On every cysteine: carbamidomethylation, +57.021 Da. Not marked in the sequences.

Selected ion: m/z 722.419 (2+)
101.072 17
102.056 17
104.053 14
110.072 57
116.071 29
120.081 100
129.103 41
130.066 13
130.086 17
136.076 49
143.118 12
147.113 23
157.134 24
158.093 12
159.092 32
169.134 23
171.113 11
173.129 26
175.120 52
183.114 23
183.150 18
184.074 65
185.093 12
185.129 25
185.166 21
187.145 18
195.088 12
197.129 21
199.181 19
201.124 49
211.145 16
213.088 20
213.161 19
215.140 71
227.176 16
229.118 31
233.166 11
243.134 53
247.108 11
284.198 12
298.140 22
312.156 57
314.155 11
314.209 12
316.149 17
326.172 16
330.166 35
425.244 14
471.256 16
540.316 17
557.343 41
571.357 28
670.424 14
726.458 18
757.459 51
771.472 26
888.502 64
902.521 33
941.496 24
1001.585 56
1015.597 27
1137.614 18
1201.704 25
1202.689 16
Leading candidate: VE[+14.0157]SILMSLPLTAR, probability 0.90
Mods: methylation on E2
Formula: C64H114N16O19S
Matched intensity: 33%
Backbone bonds with an ion: 8 of 12
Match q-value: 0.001
Source protein: coproporphyrinogen oxidase (NCU01546, F5H9D4)
Organism: Neurospora crassa
Neutral mass: 1442.823 Da
Order not shown by the fragments: V1-E2, P9-A12
Assignments: immonium M at 104.053, y1-NH3 at 158.093, y1 at 175.120, a2 at 215.140, b2 at 243.134, b3-H2O at 312.156, internal SIL at 314.209, b3 at 330.166, b4-H2O at 425.244, y5-NH3 at 540.316, y5 at 557.343, y6 at 670.424, y7 at 757.459, y8 at 888.502, y9 at 1001.585, y11 at 1201.704

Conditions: Sampled organism(s): Neurospora crassa. Conditions of this sample: strain: FGSC 2489; genotype: wild type; medium: Vogel's salts, pre-grown on 2% sucrose; treatment: cellobiose; dose: 0.5%; time: 2 minute. Digestion protease: trypsin. Data were collected on Q Exactive.